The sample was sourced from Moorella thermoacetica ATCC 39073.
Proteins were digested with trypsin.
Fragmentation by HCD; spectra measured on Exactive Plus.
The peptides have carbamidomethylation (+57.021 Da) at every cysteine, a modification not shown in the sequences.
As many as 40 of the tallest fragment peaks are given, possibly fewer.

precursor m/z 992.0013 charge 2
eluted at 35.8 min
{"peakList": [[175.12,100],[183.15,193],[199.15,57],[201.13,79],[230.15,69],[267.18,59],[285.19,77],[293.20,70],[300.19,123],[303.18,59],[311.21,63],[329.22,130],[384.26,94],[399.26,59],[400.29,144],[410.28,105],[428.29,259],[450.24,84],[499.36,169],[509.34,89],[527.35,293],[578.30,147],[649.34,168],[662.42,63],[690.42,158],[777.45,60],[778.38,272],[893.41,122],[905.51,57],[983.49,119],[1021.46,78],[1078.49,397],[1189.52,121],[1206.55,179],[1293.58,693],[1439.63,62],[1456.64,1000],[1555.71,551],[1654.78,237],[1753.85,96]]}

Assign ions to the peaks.
303.18 (y2 +QR); 450.24 (y3 +F); 578.30 (y5 +GA); 649.34 (y6 +A); 778.38 (y7 +E); 893.41 (y8 +D); 1021.46 (y9 +Q); 1078.49 (y10 +G); 1206.55 (y11 +Q); 1293.58 (y12 +S); 1456.64 (y13 +Y); 1555.71 (y14 +V); 1654.78 (y15 +V); 1753.85 (y16 +V); 329.22 (b3 +KTV); 428.29 (b4 +V); 527.35 (b5 +V); 690.42 (b6 +Y); 777.45 (b7 +S); 905.51 (b8 +Q); 1189.52 (y11-NH3); 311.21 (b3-H2O); 410.28 (b4-H2O); 509.34 (b5-H2O); 400.29 (a4); 499.36 (a5); 662.42 (a6); 983.49 (precursor-NH3^2); 300.19 (int TVV); 399.26 (int TVVV)

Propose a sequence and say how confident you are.
KTVVVYSQGQDEAGAFQR, probability 0.99